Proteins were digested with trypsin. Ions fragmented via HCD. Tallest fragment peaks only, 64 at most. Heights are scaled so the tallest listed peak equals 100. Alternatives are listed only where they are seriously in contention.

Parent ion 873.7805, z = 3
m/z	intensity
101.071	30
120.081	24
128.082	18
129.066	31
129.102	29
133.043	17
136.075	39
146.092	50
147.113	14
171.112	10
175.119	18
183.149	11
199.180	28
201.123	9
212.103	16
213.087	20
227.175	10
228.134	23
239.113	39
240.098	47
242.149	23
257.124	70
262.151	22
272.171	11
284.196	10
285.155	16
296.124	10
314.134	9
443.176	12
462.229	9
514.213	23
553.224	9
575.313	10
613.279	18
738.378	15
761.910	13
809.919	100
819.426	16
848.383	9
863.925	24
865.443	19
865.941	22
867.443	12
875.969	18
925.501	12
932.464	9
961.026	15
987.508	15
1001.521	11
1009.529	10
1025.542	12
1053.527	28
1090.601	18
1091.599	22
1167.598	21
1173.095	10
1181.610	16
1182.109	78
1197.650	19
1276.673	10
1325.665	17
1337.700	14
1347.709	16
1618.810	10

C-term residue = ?
R, that is, arginine.

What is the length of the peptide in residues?
A total of 25 residues.

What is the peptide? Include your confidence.
QQPDTEAVLN(deam)GKGLGTGTLYIAESR
Match confidence: 0.99

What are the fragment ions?
101.071  a1
136.075  Y immonium
171.112  int AV
175.119  y1
213.087  int PD
228.134  int GLG
239.113  b2-H2O
240.098  b2-NH3
257.124  b2
262.151  y2
284.196  int AVL
296.124  int PDT-H2O
314.134  int PDT
443.176  int PDTE
462.229  y4
514.213  int PDTEA
553.224  b5-NH3
575.313  y5
613.279  int PDTEAV
738.378  y6
761.910  y15^2
819.426  y16^2
875.969  y17^2
925.501  y18^2
961.026  y19^2
1009.529  y9
1025.542  y20^2
1167.598  y11
1173.095  y23-H2O^2
1182.109  y23^2
1337.700  y13

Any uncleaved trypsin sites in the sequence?
1, namely after K12.

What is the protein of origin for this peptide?
Methylosome subunit pICln (CLNS1A, P54105), residues 19 to 43.

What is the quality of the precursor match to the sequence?
The mass error is +0.3 ppm, as the calculated m/z is 873.7802.